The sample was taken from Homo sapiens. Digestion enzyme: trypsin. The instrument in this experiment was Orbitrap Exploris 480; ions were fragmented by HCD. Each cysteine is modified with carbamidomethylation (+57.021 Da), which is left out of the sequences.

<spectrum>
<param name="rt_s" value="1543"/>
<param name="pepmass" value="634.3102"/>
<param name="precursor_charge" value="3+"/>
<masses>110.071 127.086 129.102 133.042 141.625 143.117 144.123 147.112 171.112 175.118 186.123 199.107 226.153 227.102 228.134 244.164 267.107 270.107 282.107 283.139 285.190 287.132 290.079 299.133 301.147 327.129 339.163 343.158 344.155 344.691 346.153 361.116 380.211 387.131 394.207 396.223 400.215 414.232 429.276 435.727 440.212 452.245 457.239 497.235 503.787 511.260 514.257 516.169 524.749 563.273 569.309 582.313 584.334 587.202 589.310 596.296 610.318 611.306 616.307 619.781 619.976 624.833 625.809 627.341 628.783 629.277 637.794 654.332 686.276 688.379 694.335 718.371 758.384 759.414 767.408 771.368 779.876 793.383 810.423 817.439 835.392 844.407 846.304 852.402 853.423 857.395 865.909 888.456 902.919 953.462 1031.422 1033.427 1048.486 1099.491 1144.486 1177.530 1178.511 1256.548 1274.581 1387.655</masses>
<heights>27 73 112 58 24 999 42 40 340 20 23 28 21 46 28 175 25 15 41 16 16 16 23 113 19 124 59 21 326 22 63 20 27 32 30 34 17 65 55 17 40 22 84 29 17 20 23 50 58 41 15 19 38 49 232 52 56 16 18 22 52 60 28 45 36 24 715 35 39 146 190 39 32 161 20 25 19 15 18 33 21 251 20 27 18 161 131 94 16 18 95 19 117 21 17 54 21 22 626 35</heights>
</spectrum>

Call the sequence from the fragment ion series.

Precursor m/z 634.3102 at 3+ works out to 1899.909 Da neutral mass.

From the C-terminus, the y series, with water plus one proton (19.018) as its origin:
y1 147.112: +128.094 = K
y2 244.164: +97.052 = P
y4 429.276: +185.112 = possibly G + K
y5 589.310: +160.034 = C(+57.02)
y6 688.379: +99.069 = V
y7 759.414: +71.035 = A
y8 888.456: +129.042 = E
y9 1048.486: +160.030 = C(+57.02)
y10 1177.530: +129.044 = E
y11 1274.581: +97.051 = P
y12 1387.655: +113.074 = L/I
What is left from the last y ion to MH+: 513.26 = an unassigned stretch

b ions: N-terminus first, starting mass one proton (1.007):
b2 171.112: +170.105 = possibly A + V, or G + L/I
b3 228.134: +57.022 = G
b4 343.158: +115.024 = D
b5 514.257: +171.099 = K(+43.01)
b6 627.341: +113.084 = L/I

Sequence with mass gaps: [170.105]GDK[Carbamyl]LPECEAVC[185.112]PK. L is written for L/I.

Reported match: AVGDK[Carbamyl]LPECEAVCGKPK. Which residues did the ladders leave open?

The gap of 170.105 is AV, calculated 170.106.
The gap of 185.112 is GK, calculated 185.116.
The whole peptide comes to 1899.918 Da, against 1899.909 measured.

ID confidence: 0.90
Identified fragments: y1-H2O (129.102), imm C(cam) (133.042), a2 (143.117), y1 (147.112), b2 (171.112), internal GK (186.123), internal PE-CO (199.107), y2-H2O (226.153), internal PE (227.102), b3 (228.134), y2 (244.164), internal K[Carbamyl]L (285.190), internal DK[Carbamyl] (287.132), internal EC (290.079), b4 (343.158), internal GDK[Carbamyl] (344.155), y6++ (344.691), internal CGK (346.153), internal CEA (361.116), y7++ (380.211), internal PEC (387.131), internal DK[Carbamyl]L (400.215), y4 (429.276), y8-H2O++ (435.727), internal GDK[Carbamyl]L (457.239), b5-NH3 (497.235), b5 (514.257), internal PECE (516.169), y9++ (524.749), y5 (589.310), b6-NH3 (610.318), b6 (627.341), y11-H2O++ (628.783), y11-NH3++ (629.277), y11++ (637.794), internal PECEAV (686.276), y6 (688.379), y12++ (694.335), y7 (759.414), y13-NH3++ (771.368), y13++ (779.876), y15-NH3++ (857.395), y15++ (865.909), y8 (888.456), y9 (1048.486), y10 (1177.530), y11 (1274.581), y12 (1387.655)